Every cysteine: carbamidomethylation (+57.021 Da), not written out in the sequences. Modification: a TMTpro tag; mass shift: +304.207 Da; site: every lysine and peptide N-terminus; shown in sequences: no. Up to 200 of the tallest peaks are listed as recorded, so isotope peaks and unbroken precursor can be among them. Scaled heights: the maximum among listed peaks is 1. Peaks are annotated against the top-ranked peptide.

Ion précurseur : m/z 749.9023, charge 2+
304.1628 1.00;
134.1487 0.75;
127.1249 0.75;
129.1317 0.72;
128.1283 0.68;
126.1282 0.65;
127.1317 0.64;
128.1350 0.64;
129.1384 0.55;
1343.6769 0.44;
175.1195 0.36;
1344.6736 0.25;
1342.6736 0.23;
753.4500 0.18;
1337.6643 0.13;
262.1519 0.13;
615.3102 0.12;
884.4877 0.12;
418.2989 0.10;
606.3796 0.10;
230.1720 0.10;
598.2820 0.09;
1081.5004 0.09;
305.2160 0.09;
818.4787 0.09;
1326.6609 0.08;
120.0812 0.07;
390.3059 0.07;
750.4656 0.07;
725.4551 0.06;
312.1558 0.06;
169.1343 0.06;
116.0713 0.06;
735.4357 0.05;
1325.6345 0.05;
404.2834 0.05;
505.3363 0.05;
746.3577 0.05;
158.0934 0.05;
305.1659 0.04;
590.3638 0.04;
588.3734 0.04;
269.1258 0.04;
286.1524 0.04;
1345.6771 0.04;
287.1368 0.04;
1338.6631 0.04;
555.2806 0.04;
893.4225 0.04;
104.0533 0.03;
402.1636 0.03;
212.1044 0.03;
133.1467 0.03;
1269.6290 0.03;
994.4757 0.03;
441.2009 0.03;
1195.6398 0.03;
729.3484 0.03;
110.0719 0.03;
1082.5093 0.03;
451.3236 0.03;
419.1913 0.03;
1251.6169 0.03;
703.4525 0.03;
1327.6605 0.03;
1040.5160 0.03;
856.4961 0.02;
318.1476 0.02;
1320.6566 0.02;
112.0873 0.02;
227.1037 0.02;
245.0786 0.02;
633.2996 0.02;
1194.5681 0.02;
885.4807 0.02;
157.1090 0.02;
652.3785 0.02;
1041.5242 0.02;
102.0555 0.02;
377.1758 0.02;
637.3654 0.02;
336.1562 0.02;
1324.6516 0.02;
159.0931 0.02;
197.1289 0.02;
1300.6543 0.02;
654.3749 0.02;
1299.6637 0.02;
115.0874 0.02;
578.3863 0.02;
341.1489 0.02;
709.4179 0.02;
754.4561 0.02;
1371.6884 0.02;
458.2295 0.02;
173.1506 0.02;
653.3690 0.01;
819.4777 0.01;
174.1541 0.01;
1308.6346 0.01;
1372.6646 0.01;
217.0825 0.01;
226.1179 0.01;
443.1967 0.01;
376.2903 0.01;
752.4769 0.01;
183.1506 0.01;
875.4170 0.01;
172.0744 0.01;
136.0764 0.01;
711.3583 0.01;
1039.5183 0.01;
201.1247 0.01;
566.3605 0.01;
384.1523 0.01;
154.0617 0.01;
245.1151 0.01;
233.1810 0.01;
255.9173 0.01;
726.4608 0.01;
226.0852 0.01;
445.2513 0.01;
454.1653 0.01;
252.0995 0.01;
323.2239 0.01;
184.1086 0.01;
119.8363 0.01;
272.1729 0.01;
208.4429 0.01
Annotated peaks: 175.1195 -> y1 +R | 304.1628 -> y2 +E | 419.1913 -> y3 +D | 615.3102 -> y5 +PV | 746.3577 -> y6 +M | 893.4225 -> y7 +F | 994.4757 -> y8 +T | 1081.5004 -> y9 +S | 418.2989 -> b1 +L | 505.3363 -> b2 +S | 606.3796 -> b3 +T | 753.4500 -> b4 +F | 884.4877 -> b5 +M | 1195.6398 -> b8 +PVD | 157.1090 -> y1-H2O | 158.0934 -> y1-NH3 | 286.1524 -> y2-H2O | 287.1368 -> y2-NH3 | 402.1636 -> y3-NH3 | 598.2820 -> y5-NH3 | 875.4170 -> y7-H2O | 588.3734 -> b3-H2O | 735.4357 -> b4-H2O | 390.3059 -> a1 | 578.3863 -> a3 | 725.4551 -> a4 | 856.4961 -> a5 | 169.1343 -> internal-PV-CO | 197.1289 -> internal-PV | 217.0825 -> internal-DE-CO | 245.0786 -> internal-DE | 312.1558 -> internal-PVD | 318.1476 -> internal-STF-H2O | 336.1562 -> internal-STF | 441.2009 -> internal-PVDE | 443.1967 -> internal-MPVD | 102.0555 -> imm. E | 104.0533 -> imm. M | 112.0873 -> imm. R-NH3 | 120.0812 -> imm. F | 305.2160 -> cleaved tag | 126.1282 -> reporter ion | 127.1249 -> reporter ion | 127.1317 -> reporter ion | 128.1283 -> reporter ion | 128.1350 -> reporter ion | 129.1317 -> reporter ion | 129.1384 -> reporter ion | 133.1467 -> reporter ion | 134.1487 -> reporter ion | 305.1659 -> y2 isotope | 726.4608 -> a4 isotope | 754.4561 -> b4 isotope | 1082.5093 -> y9 isotope
Top candidate: LSTFMPVDER
Match probability: 0.99
Formula: C60[13C]7H108N14[15N]2O20S | Precursor error: +5.2 ppm | Share of listed intensity explained: 76% | Backbone bonds with an ion: 8 of 9 | Precursor neutral mass: 1497.790 Da

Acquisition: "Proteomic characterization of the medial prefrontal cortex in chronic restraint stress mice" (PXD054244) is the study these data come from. The sample derives from Mus musculus. Sample conditions: material: medial prefrontal cortex. Proteins were cut into peptides with trypsin. The peptides were measured on Orbitrap Fusion Lumos.